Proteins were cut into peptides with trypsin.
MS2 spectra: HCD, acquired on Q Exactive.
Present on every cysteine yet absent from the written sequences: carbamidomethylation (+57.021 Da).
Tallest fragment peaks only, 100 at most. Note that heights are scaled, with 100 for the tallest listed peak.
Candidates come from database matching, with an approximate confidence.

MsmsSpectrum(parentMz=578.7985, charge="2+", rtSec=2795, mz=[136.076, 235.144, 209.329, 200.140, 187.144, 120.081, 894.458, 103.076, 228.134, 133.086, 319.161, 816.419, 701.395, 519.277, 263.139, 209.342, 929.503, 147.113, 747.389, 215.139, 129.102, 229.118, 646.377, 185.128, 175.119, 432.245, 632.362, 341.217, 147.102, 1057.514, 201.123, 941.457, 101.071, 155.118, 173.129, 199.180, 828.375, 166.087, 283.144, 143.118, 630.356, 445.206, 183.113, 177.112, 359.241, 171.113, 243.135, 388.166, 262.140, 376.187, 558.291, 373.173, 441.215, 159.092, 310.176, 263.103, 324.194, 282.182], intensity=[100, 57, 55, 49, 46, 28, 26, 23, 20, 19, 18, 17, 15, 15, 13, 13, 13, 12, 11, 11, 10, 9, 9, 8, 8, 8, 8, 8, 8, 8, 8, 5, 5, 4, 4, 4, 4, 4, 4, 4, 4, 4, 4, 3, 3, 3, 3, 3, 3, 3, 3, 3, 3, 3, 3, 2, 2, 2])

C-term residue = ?
Lysine (K).

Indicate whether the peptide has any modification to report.
None.

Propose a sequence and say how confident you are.
VYFDISIGDK
ID confidence: near certain
Also possible: none

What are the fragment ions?
mz,ion
147.113,y1
262.140,y2
319.161,y3
432.245,y4
519.277,y5
632.362,y6
747.389,y7
894.458,y8
1057.514,y9
263.139,b2
129.102,y1-H2O
235.144,a2
143.118,int. IG-CO
171.113,int. IG
173.129,int. IS-CO
183.113,int. IS-H2O
201.123,int. IS
229.118,int. DI
263.103,int. FD
373.173,int. SIGD
376.187,int. FDI
120.081,F immonium
136.076,Y immonium

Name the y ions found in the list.
y1, y2, y3, y4, y5, y6, y7, y8 and y9.

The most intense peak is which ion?
The peak at m/z 136.076 is the ion Y immonium, which here means the immonium ion of tyrosine.

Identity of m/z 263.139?
The signal at m/z 263.139 corresponds to b2, namely the first 2 residues (VY), charge 1+.

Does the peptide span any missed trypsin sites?
Count: 0.